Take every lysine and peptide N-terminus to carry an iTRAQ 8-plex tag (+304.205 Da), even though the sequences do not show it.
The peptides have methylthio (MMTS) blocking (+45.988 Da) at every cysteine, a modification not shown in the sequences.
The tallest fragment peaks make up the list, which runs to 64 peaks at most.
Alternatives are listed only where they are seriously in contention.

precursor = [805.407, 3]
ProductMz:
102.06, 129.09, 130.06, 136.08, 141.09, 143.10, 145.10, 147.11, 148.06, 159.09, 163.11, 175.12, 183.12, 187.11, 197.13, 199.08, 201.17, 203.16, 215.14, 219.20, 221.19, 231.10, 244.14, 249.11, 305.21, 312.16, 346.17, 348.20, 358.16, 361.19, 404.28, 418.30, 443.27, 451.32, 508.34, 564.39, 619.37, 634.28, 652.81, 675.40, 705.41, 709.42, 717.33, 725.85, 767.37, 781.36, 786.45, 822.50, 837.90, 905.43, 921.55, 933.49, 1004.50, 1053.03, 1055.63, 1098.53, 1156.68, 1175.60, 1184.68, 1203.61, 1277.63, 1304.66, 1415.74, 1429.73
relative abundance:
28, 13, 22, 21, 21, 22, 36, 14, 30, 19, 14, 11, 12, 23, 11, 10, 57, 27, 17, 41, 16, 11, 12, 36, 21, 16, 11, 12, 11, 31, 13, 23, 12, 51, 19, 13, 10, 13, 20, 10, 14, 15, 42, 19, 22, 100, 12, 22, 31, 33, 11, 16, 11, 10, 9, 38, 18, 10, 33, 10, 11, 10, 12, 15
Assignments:
- y(1), 175.12
- tag ion, 305.21
- y(3), 361.19
- y(6), 634.28
- y(9), 905.43
- y(10), 1004.50
- b(7), 1098.53
- y(12), 1203.61
Interpretation: M[Oxidation]ISTSEEIAQVGTISAN[Deamidated]GER
How sure: 0.70
Precursor neutral mass: 2413.199 Da

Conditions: The study's record names Lupinus albus and Lupinus mutabilis. For digestion, trypsin was used. The peptides were measured on Q Exactive.